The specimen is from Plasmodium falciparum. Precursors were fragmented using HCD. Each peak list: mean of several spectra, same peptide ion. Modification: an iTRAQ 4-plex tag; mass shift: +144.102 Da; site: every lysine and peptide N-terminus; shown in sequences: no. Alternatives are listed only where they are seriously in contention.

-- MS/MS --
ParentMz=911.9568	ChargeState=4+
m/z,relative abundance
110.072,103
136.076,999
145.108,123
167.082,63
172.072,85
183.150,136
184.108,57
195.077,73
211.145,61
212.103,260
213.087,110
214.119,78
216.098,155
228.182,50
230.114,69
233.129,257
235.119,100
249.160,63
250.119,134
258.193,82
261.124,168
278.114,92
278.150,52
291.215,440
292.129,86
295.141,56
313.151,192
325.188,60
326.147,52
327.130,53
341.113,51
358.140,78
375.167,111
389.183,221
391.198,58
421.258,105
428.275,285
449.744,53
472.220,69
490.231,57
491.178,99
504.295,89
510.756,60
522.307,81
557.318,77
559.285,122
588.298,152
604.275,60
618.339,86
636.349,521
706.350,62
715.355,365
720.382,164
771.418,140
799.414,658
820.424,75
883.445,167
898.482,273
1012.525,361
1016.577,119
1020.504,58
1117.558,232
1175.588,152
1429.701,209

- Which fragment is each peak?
  291.215: y1
428.275: y2
557.318: y3
720.382: y4
883.445: y5
1020.504: y6
510.756: y6++
1117.558: y7
559.285: y7++
1429.701: y10
715.355: y10++
820.424: y12++
258.193: b1
421.258: b2
522.307: b3
636.349: b4
799.414: b5
898.482: b6
1012.525: b7
1175.588: b8
706.350: y10-H2O++
504.295: b3-H2O
618.339: b4-H2O
771.418: a5
183.150: internal-PL-CO
184.108: internal-NP-CO
211.145: internal-PL
212.103: internal-NP
214.119: internal-VN
216.098: internal-TN
230.114: internal-QT
233.129: internal-PY-CO
235.119: internal-PH
250.119: internal-NY-CO
261.124: internal-PY
278.114: internal-NY
292.129: internal-YQ
295.141: internal-TNP-H2O
313.151: internal-TNP
325.188: internal-INP
327.130: internal-YY
375.167: internal-NPY
389.183: internal-PYQ
391.198: internal-NYI
490.231: internal-PYQT
604.275: internal-PYQTN
110.072: immonium H
136.076: immonium Y
145.108: tag ion

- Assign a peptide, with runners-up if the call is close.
  LYTNYVNYINPYQTNPLPNTPHYYEHK
Match confidence: 99%